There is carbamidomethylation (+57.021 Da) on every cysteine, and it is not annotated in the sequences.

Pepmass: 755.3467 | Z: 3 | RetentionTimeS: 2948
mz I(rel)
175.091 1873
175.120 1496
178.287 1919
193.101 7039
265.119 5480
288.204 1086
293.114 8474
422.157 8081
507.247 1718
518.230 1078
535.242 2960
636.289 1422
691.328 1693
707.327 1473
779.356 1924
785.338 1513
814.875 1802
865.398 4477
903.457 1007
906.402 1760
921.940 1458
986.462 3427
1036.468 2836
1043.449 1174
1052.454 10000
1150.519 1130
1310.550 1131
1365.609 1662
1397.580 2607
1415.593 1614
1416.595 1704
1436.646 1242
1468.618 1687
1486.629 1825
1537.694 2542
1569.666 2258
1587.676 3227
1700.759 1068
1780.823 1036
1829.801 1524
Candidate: unassigned
Precursor neutral mass: 2263.018 Da

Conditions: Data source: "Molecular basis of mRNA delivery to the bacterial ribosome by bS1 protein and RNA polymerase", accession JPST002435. The sample originates from Escherichia coli. Peptides were generated by digestion with trypsin. The measurements used Orbitrap Fusion Lumos as the mass spectrometer and HCD for fragmentation.